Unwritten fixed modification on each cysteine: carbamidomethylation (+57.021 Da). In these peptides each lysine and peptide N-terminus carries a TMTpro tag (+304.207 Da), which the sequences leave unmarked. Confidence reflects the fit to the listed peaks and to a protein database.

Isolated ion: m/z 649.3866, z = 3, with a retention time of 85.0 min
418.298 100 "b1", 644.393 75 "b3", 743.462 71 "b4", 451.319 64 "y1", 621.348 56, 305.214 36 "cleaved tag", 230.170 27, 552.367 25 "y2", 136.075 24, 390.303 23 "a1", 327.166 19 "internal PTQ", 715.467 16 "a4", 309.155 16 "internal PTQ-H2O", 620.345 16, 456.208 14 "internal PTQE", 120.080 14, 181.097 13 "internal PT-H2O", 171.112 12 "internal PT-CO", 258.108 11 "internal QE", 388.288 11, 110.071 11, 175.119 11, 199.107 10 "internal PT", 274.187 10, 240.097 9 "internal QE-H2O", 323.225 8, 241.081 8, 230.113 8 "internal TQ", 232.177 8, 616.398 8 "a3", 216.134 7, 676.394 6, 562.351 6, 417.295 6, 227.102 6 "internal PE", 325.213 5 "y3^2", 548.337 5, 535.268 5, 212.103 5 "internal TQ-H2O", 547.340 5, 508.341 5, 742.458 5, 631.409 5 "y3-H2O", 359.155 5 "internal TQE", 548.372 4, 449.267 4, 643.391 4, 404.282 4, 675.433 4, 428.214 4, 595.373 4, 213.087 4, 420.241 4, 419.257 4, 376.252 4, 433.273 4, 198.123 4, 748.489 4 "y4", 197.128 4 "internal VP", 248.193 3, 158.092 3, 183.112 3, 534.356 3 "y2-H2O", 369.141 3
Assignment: LPEVPTQEVPTK
Estimated confidence: 99%
Modifications: only the fixed ones; Precursor error: -0.1 ppm; Explained intensity: 64%; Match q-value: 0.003; Neutral mass: 1945.138 Da

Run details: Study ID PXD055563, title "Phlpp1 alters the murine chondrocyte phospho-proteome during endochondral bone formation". Derived from Mus musculus. Sample conditions: material: chondrocytes; extract: total protein (unenriched); fraction: 04. The peptides come from proteins digested with trypsin. Tandem mass spectra were obtained on Orbitrap Fusion Lumos.